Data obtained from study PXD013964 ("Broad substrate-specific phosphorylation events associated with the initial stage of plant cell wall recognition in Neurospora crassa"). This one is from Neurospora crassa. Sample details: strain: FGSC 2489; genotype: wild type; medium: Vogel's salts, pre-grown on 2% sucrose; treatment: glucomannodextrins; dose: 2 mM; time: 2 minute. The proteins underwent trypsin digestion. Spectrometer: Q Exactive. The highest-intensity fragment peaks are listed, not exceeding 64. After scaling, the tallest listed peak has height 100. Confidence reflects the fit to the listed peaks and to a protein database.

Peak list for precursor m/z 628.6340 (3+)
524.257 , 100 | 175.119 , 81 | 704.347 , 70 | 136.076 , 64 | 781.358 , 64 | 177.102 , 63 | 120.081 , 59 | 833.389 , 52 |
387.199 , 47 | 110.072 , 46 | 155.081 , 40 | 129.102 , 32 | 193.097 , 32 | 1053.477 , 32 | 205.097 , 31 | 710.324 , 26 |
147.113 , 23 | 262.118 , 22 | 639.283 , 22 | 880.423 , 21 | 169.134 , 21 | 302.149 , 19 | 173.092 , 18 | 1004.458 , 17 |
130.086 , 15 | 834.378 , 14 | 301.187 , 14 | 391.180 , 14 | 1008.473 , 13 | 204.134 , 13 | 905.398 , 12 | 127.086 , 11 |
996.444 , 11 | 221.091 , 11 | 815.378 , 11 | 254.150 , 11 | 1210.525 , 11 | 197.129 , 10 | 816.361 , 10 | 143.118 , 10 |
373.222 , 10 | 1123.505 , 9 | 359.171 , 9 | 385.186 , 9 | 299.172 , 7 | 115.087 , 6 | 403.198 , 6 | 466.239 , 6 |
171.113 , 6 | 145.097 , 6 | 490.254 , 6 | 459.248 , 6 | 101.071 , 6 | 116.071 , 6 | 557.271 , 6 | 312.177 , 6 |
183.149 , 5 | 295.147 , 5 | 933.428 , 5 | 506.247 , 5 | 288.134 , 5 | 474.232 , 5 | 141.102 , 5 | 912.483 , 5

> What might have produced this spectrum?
{"VPGFTATSDGAVAADHPDR": "very strong, 99%"}

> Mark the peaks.
y1 175.119; y3 387.199; y4 524.257; y5 639.283; y6 710.324; y7 781.358; y7 2+ 391.180; y8 880.423; y10 1008.473; y11 1123.505; y12 1210.525; b2 197.129; b3 254.150; b10 933.428; b11 1004.458; y4-H2O 506.247; a2 169.134; int PG-CO 127.086; int AV-CO 143.118; int TA-CO 145.097; int PG 155.081; int AV 171.113; int TA 173.092; int GF-CO 177.102; int GF 205.097; int GAVA 299.172; int PGF 302.149; int PGFT 403.198; int PGFTA 474.232; imm H 110.072; imm F 120.081

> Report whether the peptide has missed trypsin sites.
None present.

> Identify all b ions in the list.
b2, b3, b10 and b11.